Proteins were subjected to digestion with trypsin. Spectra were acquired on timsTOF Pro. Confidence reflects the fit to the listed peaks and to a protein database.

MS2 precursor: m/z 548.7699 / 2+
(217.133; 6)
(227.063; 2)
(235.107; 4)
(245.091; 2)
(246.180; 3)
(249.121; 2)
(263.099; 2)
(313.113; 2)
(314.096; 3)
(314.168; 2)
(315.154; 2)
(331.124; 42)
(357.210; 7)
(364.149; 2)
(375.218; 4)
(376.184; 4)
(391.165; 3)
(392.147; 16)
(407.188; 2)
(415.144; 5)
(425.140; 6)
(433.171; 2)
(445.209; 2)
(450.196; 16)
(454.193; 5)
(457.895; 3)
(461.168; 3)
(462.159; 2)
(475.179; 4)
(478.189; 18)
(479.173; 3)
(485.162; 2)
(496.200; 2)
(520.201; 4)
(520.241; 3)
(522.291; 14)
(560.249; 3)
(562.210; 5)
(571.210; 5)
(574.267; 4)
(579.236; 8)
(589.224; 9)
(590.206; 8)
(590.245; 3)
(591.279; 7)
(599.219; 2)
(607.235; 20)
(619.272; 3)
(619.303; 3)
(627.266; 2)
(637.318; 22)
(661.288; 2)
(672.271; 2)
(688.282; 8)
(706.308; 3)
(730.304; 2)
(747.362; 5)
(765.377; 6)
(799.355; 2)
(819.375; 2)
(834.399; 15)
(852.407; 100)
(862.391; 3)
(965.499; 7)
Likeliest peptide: MISQDFEVK (99%)
Elemental formula: C48H77N11O16S | Precursor error: -1.6 ppm | Share of listed intensity explained: 58% | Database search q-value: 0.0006 | Precursor neutral mass: 1095.525 Da
Identified fragments: y2 246.180, int(SQD-H2O) 313.113, int(SQD) 331.124, y3-H2O 357.210, y3 375.218, int(FEV) 376.184, int(DFE) 392.147, int(SQDF) 478.189, int(QDFE) 520.201, y4 522.291, y5-H2O 619.303, y5 637.318, y6-H2O 747.362, y6 765.377, y7-H2O 834.399, y7 852.407, y8 965.499